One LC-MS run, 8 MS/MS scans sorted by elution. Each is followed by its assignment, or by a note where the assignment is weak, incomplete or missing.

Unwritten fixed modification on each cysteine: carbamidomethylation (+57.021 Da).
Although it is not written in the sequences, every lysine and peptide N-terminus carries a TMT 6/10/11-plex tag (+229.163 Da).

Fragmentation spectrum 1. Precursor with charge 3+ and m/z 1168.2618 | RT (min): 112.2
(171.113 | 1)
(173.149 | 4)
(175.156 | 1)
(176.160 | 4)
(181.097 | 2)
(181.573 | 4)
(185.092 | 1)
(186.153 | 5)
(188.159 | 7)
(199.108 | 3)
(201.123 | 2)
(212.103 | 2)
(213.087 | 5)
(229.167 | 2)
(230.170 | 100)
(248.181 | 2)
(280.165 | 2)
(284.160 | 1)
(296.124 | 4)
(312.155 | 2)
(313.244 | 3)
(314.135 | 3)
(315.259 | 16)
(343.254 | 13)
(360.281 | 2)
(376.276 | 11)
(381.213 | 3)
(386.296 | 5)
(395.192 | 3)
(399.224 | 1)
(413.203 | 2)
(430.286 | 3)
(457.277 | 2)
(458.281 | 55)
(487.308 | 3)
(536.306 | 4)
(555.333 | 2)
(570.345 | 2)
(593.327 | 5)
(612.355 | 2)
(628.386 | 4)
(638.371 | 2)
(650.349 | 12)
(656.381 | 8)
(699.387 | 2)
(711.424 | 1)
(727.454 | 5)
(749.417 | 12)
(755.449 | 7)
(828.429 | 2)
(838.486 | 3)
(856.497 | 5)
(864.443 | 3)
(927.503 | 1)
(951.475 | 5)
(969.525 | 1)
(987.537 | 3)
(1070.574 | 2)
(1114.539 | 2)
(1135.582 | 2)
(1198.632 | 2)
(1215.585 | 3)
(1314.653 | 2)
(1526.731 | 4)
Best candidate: IDPTVTMM[+15.9949]QVEEKPDVTYSDVGGCK
Conf.: near certain
Ion assignments:
| m/z | ion |
|---|---|
| 230.170 | intact tag |
| 458.281 | b2 |
| 315.259 | a1 |
| 343.254 | b1 |
| 650.349 | y4 |
| 749.417 | y5 |
| 376.276 | y1 |
| 656.381 | b4 |
| 755.449 | b5 |
| 856.497 | b6 |
| 593.327 | y3 |
| 727.454 | a5 |
| 213.087 | internal DP |
| 951.475 | y7 |
| 536.306 | y2 |
| 296.124 | internal DPT-H2O |
| 1526.731 | y12 |
| 628.386 | a4 |
| 430.286 | a2 |
| 1215.585 | y9 |
| 987.537 | b7 |
| 314.135 | internal DPT |
| 487.308 | internal EK |
| 838.486 | b6-H2O |
| 864.443 | y6 |
| 199.108 | internal PT |
| 181.097 | internal PT-H2O |
| 1114.539 | y8 |
| 638.371 | b4-H2O |
| 1314.653 | y10 |
| 570.345 | internal KPD |
| 312.155 | internal PDV |
| 1070.574 | b8-CH4SO |
| 555.333 | b3 |
| 1198.632 | b9-CH4SO |
| 413.203 | internal DPTV |
| 201.123 | internal TV |
| 699.387 | internal EKPD |
| 185.092 | internal DP-CO |
| 399.224 | internal PTVT |
| 969.525 | b7-H2O |
| 171.113 | internal PT-CO |

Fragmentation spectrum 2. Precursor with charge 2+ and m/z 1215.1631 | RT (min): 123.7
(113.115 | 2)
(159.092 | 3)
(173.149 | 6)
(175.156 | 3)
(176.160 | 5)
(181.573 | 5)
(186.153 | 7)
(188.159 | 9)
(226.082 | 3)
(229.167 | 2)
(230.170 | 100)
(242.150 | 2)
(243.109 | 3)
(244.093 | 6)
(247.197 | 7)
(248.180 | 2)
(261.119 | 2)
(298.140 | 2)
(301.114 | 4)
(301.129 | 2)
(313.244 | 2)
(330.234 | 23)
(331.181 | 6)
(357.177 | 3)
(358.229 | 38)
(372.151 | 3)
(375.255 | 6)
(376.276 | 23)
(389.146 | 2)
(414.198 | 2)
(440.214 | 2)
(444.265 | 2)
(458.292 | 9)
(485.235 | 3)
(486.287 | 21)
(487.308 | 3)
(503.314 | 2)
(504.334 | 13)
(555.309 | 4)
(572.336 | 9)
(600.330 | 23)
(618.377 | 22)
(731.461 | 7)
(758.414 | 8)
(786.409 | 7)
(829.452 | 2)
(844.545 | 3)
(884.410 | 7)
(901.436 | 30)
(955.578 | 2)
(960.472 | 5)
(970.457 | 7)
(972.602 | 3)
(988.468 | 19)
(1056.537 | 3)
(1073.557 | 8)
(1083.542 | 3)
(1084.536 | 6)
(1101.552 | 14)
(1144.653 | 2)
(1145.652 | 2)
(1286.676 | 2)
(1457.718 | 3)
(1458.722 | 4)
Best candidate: QQNWDSLIAGDQLINQK
Conf.: near certain
Ion assignments:
| m/z | ion |
|---|---|
| 230.170 | intact tag |
| 358.229 | b1 |
| 901.436 | b5 |
| 330.234 | a1 |
| 376.276 | y1 |
| 600.330 | b3 |
| 618.377 | y3 |
| 486.287 | b2 |
| 988.468 | b6 |
| 1101.552 | b7 |
| 504.334 | y2 |
| 572.336 | a3 |
| 458.292 | a2 |
| 758.414 | a4 |
| 1073.557 | a7 |
| 970.457 | b6-H2O |
| 731.461 | y4 |
| 786.409 | b4 |
| 884.410 | b5-NH3 |
| 244.093 | internal DQ |
| 1084.536 | b7-NH3 |
| 960.472 | a6 |
| 1458.722 | b11 13C |
| 301.114 | internal GDQ |
| 159.092 | immonium W |
| 1083.542 | b7-H2O |
| 372.151 | internal AGDQ |
| 844.545 | y5 |
| 357.177 | internal DQL |
| 243.109 | internal QN |
| 972.602 | y6 |
| 487.308 | y2-NH3 |
| 1457.718 | b11 |
| 414.198 | internal GDQL |
| 242.150 | internal QL |
| 955.578 | y6-NH3 |
| 301.129 | internal NW |
| 1145.652 | y8 13C |
| 1144.653 | y8 |
| 389.146 | internal WDS |

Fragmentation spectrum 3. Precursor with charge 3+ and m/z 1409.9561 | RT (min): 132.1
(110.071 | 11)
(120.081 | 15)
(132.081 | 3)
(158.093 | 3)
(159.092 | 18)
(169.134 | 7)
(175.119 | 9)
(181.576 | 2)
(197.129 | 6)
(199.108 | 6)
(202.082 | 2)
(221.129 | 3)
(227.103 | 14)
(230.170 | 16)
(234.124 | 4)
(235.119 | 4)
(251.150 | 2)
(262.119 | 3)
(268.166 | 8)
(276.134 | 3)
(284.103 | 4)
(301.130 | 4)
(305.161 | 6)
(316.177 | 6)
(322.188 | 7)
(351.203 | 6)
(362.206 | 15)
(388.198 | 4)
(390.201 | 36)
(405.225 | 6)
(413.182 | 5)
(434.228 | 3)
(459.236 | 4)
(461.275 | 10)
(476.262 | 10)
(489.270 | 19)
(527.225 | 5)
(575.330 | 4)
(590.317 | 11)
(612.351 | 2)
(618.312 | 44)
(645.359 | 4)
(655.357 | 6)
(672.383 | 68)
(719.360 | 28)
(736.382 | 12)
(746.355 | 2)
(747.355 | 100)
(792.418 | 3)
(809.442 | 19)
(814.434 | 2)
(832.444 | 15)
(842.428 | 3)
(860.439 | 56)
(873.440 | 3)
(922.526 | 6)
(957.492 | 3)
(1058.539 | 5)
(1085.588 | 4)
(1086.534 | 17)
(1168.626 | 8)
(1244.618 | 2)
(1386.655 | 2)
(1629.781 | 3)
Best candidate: CVEELPEWNFDGSSTFQSEGSNSDM[+15.9949]YLHPVAM[+15.9949]FR
Conf.: very likely
Ion assignments:
| m/z | ion |
|---|---|
| 747.355 | b4 |
| 672.383 | y6-CH4SO |
| 860.439 | b5 |
| 618.312 | b3 |
| 390.201 | b1 |
| 719.360 | y6-NH3 |
| 809.442 | y7-CH4SO |
| 489.270 | b2 |
| 159.092 | immonium W |
| 1086.534 | b7 |
| 230.170 | intact tag |
| 120.081 | immonium F |
| 362.206 | a1 |
| 832.444 | a5 |
| 227.103 | internal PE |
| 736.382 | y6 |
| 590.317 | a3 |
| 110.071 | immonium H |
| 461.275 | a2 |
| 476.262 | y4-CH4SO |
| 175.119 | y1 |
| 268.166 | internal PVA |
| 169.134 | internal PV-CO |
| 322.188 | y2 |
| 305.161 | y2-NH3 |
| 405.225 | y3-CH4SO |
| 922.526 | y8-CH4SO |
| 197.129 | internal PV |
| 199.108 | internal PE-CO |
| 1058.539 | a7 |
| 527.225 | internal PEWN |
| 413.182 | internal PEW |
| 235.119 | internal HP |
| 575.330 | y5-CH4SO |
| 1085.588 | y9-CH4SO |
| 301.130 | internal WN |
| 276.134 | internal FQ |
| 957.492 | b6 |
| 158.093 | y1-NH3 |
| 262.119 | y4-NH3 2+ |
| 873.440 | y7 |
| 842.428 | b5-H2O |
| 1386.655 | b9 |
| 202.082 | internal SN |
| 251.150 | internal LH |

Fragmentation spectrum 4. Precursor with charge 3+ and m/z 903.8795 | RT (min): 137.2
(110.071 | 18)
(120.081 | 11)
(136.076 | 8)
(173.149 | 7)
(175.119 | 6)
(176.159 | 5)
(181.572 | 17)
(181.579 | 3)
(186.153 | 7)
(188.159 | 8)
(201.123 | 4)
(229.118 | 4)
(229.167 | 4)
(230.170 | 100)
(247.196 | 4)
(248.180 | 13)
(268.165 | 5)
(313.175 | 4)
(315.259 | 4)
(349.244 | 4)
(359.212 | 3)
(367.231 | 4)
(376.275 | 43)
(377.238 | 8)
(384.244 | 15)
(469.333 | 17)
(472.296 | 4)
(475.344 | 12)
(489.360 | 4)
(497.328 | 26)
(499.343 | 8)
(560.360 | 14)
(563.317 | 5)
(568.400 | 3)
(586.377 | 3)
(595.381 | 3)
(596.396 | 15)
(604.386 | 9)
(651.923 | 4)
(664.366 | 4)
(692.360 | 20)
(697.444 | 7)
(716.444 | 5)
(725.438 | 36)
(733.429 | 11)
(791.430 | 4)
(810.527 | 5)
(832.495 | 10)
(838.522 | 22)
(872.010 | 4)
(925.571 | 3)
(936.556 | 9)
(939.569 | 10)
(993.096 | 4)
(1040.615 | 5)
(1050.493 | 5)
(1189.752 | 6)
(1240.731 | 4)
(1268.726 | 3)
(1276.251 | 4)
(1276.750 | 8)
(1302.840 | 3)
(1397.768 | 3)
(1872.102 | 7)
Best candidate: PGIVELPTLEELKVEEVK
Conf.: near certain
Ion assignments:
| m/z | ion |
|---|---|
| 230.170 | intact tag |
| 376.275 | y1 |
| 725.438 | b5 |
| 497.328 | b3 |
| 838.522 | b6 |
| 469.333 | a3 |
| 596.396 | b4 |
| 384.244 | b2 |
| 475.344 | y2 |
| 733.429 | y4 |
| 939.569 | b13 2+ |
| 832.495 | y5 |
| 604.386 | y3 |
| 936.556 | y12 2+ |
| 1872.102 | y12 |
| 697.444 | a5 |
| 1189.752 | y6 |
| 716.444 | y8 2+ |
| 810.527 | a6 |
| 229.118 | internal VE |
| 651.923 | y7 2+ |
| 201.123 | internal VE-CO |
| 993.096 | y13 2+ |
| 595.381 | y6 2+ |
| 568.400 | a4 |
| 586.377 | y3-H2O |
| 1302.840 | y7 |

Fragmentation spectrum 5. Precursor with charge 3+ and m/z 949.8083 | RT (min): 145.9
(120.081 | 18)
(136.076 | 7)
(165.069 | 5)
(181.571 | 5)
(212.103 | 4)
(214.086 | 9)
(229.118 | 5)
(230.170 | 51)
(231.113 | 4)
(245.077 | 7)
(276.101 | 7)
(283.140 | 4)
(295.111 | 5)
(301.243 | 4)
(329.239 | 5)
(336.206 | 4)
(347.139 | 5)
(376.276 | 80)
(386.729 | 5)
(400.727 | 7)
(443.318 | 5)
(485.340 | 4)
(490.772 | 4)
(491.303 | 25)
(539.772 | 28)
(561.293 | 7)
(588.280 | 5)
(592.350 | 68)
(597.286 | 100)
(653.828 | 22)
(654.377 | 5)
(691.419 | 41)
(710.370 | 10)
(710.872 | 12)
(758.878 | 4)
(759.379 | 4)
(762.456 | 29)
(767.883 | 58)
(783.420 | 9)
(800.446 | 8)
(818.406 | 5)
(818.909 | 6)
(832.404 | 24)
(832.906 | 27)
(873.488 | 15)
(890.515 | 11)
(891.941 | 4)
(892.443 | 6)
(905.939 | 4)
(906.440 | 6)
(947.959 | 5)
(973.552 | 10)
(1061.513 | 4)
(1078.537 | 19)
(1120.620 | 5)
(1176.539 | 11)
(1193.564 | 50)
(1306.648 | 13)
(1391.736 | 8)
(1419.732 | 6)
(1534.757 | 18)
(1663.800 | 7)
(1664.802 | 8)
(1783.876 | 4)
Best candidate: VRGEEYDDLLDEFM[+15.9949]QAVTDK
Conf.: near certain
Ion assignments:
| m/z | ion |
|---|---|
| 597.286 | b8 2+ |
| 376.276 | y1 |
| 592.350 | y3 |
| 767.883 | b11 2+ |
| 230.170 | intact tag |
| 1193.564 | b8 |
| 691.419 | y4 |
| 762.456 | y5 |
| 539.772 | b7 2+ |
| 832.906 | b12 2+ 13C |
| 491.303 | y2 |
| 832.404 | b12 2+ |
| 653.828 | b9 2+ |
| 1078.537 | b7 |
| 1534.757 | b11 |
| 120.081 | immonium F |
| 873.488 | y6-NH3 |
| 1306.648 | b9 |
| 710.872 | b10 2+ 13C |
| 1176.539 | b8-NH3 |
| 890.515 | y6 |
| 973.552 | y7-CH4SO |
| 710.370 | b10 2+ |
| 783.420 | b5-NH3 |
| 1664.802 | b12 13C |
| 1391.736 | a10 |
| 800.446 | b5 |
| 276.101 | internal M[+15.9949]Q |
| 245.077 | internal DE |
| 136.076 | immonium Y |
| 400.727 | b5 2+ |
| 1663.800 | b12 |
| 906.440 | b13 2+ 13C |
| 1419.732 | b10 |
| 347.139 | internal M[+15.9949]QA |
| 229.118 | internal DL |
| 329.239 | b1 |
| 295.111 | internal FM[+15.9949] |
| 1120.620 | y8-CH4SO |
| 654.377 | b4-NH3 |
| 588.280 | b8-H2O 2+ |
| 905.939 | b13 2+ |
| 336.206 | b4 2+ |
| 759.379 | b11-H2O 2+ 13C |
| 301.243 | a1 |
| 485.340 | b2 |
| 1061.513 | b7-NH3 |
| 758.878 | b11-H2O 2+ |

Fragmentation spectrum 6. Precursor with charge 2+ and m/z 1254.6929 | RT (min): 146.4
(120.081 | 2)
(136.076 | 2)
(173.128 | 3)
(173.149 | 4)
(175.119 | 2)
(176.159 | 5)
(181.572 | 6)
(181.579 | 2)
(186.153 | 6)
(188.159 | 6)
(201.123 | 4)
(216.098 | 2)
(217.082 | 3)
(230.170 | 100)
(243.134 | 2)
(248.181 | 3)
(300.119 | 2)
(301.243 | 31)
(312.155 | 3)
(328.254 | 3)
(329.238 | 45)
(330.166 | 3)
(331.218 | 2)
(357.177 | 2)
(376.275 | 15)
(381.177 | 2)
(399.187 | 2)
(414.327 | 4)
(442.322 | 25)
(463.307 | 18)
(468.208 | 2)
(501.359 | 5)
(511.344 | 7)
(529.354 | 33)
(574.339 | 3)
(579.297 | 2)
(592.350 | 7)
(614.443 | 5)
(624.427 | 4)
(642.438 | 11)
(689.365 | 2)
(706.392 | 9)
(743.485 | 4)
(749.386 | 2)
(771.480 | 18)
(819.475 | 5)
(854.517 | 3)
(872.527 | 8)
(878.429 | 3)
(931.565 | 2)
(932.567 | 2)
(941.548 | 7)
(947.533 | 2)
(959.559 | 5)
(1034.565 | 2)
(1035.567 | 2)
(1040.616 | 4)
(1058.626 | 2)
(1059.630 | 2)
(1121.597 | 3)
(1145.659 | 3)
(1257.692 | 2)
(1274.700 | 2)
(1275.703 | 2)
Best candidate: VLSLETSVSELSSQLNESK
Conf.: near certain
Ion assignments:
| m/z | ion |
|---|---|
| 230.170 | intact tag |
| 329.238 | b1 |
| 529.354 | b3 |
| 301.243 | a1 |
| 442.322 | b2 |
| 771.480 | b5 |
| 463.307 | y2 |
| 376.275 | y1 |
| 642.438 | b4 |
| 706.392 | y4 |
| 872.527 | b6 |
| 592.350 | y3 |
| 941.548 | b7-H2O |
| 511.344 | b3-H2O |
| 501.359 | a3 |
| 959.559 | b7 |
| 614.443 | a4 |
| 819.475 | y5 |
| 624.427 | b4-H2O |
| 743.485 | a5 |
| 414.327 | a2 |
| 1040.616 | b8-H2O |
| 201.123 | internal LS |
| 1121.597 | y8 |
| 574.339 | y3-H2O |
| 330.166 | internal SLE |
| 854.517 | b6-H2O |
| 217.082 | internal SE |
| 312.155 | internal SLE-H2O |
| 1145.659 | b9 |
| 173.128 | internal LS-CO |
| 1035.567 | y7 13C |
| 216.098 | internal SQ |
| 1275.703 | b10 13C |
| 243.134 | internal LE |
| 1034.565 | y7 |
| 932.567 | a7 13C |
| 947.533 | y6 |
| 1058.626 | b8 |
| 1059.630 | b8 13C |
| 931.565 | a7 |
| 357.177 | internal LNE |
| 689.365 | y4-NH3 |
| 1274.700 | b10 |

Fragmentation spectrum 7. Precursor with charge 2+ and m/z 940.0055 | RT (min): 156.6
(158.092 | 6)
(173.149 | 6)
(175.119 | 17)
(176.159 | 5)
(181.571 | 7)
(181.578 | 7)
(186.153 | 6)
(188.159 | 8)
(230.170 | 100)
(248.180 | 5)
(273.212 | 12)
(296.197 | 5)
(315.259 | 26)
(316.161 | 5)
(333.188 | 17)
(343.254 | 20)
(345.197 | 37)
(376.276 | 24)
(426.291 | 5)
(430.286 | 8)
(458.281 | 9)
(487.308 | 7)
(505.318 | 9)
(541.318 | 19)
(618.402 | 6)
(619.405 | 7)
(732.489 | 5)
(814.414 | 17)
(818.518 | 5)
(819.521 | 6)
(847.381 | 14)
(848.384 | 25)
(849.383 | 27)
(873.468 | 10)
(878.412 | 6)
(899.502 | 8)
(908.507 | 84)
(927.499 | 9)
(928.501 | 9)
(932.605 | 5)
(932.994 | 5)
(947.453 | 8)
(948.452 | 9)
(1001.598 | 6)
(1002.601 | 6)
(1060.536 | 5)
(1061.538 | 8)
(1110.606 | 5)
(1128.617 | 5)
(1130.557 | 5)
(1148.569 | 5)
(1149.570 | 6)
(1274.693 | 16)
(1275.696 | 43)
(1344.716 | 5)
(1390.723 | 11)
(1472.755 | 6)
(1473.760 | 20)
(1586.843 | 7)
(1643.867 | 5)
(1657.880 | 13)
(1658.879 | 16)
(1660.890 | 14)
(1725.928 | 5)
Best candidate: LM[+15.9949]DGSEILSLLESAR
Conf.: very likely
Ion assignments:
| m/z | ion |
|---|---|
| 230.170 | intact tag |
| 315.259 | a1 |
| 343.254 | b1 |
| 541.318 | b3-CH4SO |
| 333.188 | y3 |
| 814.414 | b6-CH4SO |
| 175.119 | y1 |
| 1274.693 | y12 |
| 928.501 | b7-CH4SO 13C |
| 927.499 | b7-CH4SO |
| 1002.601 | y9 13C |
| 878.412 | b6 |
| 1472.755 | y14-CH4SO |
| 158.092 | y1-NH3 |
| 1001.598 | y9 |
| 316.161 | y3-NH3 |
| 426.291 | b2-CH4SO |

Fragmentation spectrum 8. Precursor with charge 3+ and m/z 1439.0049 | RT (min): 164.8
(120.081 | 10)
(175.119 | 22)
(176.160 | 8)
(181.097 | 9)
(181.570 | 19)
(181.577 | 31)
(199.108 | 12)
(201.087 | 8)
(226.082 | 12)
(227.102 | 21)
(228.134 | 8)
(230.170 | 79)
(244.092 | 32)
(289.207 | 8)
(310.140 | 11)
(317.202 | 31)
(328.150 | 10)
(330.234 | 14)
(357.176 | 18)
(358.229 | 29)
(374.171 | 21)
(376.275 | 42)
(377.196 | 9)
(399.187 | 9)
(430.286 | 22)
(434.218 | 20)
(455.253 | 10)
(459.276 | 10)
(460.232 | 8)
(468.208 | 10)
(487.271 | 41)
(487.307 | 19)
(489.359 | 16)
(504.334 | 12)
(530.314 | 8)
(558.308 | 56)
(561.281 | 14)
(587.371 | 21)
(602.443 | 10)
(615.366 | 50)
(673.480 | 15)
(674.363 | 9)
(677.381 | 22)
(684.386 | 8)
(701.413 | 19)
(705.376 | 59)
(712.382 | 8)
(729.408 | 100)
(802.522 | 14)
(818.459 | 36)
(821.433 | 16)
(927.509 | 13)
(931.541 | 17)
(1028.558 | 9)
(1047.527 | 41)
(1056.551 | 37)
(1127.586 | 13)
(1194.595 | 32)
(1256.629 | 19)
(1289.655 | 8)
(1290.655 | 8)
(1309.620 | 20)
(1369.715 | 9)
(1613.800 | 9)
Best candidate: SLGQNPTEAELQDMINEVDADGNGTIDFPEFLTM[+15.9949]MAR
Conf.: toss-up
Other possibilities: SLGQNPTEAELQDM[+15.9949]INEVDADGNGTIDFPEFLTMMAR, toss-up
Positional isomers that this scan does not fully resolve.
Ion assignments, taking the likeliest candidate:
| m/z | ion |
|---|---|
| 729.408 | b5 |
| 230.170 | intact tag |
| 615.366 | b4 |
| 1047.527 | y9-CH4SO |
| 1056.551 | b8 |
| 244.092 | internal ADG |
| 1194.595 | y10-CH4SO |
| 317.202 | b1 |
| 175.119 | y1 |
| 430.286 | b2 |
| 587.371 | a4 |
| 374.171 | internal FPE |
| 1309.620 | y11-CH4SO |
| 434.218 | y7-H2O 2+ |
| 487.307 | b3 |
| 701.413 | a5 |
| 1256.629 | b10 |
| 357.176 | internal LQD |
| 821.433 | y7-CH4SO |
| 561.281 | y5-CH4SO |
| 1127.586 | b9 |
| 927.509 | b7 |
| 310.140 | internal PTE-H2O |
| 120.081 | immonium F |
| 328.150 | internal PTE |
| 1369.715 | b11 |
| 399.187 | internal PTEA |
| 674.363 | y6-CH4SO |
| 377.196 | y3 |
| 1028.558 | a8 |
| 289.207 | a1 |
| 460.232 | y4-CH4SO |
| 712.382 | b5-NH3 |

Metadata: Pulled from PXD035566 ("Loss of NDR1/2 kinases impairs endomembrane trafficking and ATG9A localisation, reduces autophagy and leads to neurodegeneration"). The biological material was derived from Mus musculus. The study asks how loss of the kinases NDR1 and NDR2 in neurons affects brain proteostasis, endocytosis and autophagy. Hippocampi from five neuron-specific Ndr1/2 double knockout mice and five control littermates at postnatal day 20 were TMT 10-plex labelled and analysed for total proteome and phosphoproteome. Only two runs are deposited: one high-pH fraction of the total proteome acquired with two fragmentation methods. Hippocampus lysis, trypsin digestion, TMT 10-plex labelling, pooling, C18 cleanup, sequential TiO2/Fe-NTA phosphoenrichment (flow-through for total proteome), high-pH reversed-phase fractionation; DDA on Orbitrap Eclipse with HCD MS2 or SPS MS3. Sample conditions: strain: C57BL/6J background; material: hippocampus; time: postnatal day 20; extract: total proteome (phospho-enrichment flow-through), high-pH reversed-phase fraction; tmt mix: 5 control and 5 Ndr1/2 double knockout hippocampi; fraction: high-pH fraction 4. Proteins were subjected to digestion with trypsin. Recorded with HCD fragmentation (instrument: Orbitrap Eclipse).